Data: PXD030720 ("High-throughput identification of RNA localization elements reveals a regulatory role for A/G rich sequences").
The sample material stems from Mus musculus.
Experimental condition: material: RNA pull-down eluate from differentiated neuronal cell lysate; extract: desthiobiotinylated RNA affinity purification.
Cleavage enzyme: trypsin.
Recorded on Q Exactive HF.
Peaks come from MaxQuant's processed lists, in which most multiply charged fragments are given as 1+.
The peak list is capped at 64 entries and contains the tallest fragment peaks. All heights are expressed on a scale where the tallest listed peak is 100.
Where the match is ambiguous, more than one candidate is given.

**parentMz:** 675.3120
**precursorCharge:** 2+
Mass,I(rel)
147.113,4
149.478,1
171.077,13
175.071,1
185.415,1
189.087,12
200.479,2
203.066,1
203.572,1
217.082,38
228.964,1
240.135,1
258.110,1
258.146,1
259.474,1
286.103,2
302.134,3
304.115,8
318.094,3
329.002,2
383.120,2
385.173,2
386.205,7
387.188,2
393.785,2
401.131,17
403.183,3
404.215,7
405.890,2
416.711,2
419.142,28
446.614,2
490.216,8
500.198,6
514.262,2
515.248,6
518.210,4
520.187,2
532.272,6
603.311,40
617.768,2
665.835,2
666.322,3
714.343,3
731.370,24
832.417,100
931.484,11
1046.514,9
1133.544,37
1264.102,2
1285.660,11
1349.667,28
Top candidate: TDSDVTQAQQEK (almost certain)
Elemental formula: C53H88N16O25
Error: -0.9 ppm
Matched intensity: 83%
Bonds covered: 9 of 11
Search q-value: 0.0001
Order taken from the database: T1-D2, Q10-E11
Peak assignments: [(147.11, "y1"), (404.22, "y3"), (532.27, "y4"), (603.31, "y5"), (731.37, "y6"), (832.42, "y7"), (416.71, "y7 2+"), (931.48, "y8"), (1046.51, "y9"), (1133.54, "y10"), (217.08, "b2"), (304.12, "b3"), (419.14, "b4"), (518.21, "b5"), (258.15, "y2-H2O"), (386.21, "y3-H2O"), (387.19, "y3-NH3"), (514.26, "y4-H2O"), (515.25, "y4-NH3"), (714.34, "y6-NH3"), (286.10, "b3-H2O"), (401.13, "b4-H2O"), (500.20, "b5-H2O"), (189.09, "a2"), (490.22, "a5"), (175.07, "internal DS-CO"), (203.07, "internal DS"), (258.11, "internal QE"), (302.13, "internal SDV"), (318.09, "internal DSD"), (403.18, "internal SDVT")]